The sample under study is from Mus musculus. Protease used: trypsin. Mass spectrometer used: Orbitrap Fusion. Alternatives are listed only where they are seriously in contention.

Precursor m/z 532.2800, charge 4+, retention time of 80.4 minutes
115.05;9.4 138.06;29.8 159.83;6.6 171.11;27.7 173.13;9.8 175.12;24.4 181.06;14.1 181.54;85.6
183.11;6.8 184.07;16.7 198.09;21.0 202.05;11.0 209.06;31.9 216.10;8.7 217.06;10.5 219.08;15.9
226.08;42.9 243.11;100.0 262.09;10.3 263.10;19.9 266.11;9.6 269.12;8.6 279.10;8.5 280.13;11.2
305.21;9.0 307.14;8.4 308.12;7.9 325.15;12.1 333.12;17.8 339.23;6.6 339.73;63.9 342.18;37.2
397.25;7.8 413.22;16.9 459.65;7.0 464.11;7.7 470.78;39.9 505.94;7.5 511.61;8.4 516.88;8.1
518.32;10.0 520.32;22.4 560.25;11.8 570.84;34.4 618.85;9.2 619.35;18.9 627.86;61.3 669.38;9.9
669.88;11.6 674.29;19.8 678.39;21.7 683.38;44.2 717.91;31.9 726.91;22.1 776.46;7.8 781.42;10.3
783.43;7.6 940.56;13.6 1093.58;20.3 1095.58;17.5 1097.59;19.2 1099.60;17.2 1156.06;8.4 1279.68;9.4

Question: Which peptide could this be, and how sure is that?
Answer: NQVAM(ox)NPTNTVFDAK(tmtpro)R, confident

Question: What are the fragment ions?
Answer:
- 171.11: internal-VA
- 175.12: y1
- 198.09: internal-TN-18
- 216.10: internal-TN
- 219.08: internal-AM(ox)
- 226.08: b2-17
- 243.11: b2
- 262.09: internal-M(ox)N
- 263.10: internal-FD
- 305.21: whole tag
- 325.15: b3-17
- 333.12: internal-AM(ox)N
- 339.73: y3^2
- 342.18: b3
- 397.25: y4^2
- 413.22: b4
- 470.78: y5^2
- 520.32: y6^2
- 560.25: b5
- 570.84: y7^2
- 618.85: y8-18^2
- 619.35: y8-17^2
- 627.86: y8^2
- 669.38: y9-18^2
- 669.88: y9-17^2
- 674.29: b6
- 678.39: y9^2
- 717.91: y10-18^2
- 726.91: y10^2
- 776.46: y4-17
- 940.56: y5

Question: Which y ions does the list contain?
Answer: y1, y3, y4, y5, y6, y7, y8, y9 and y10.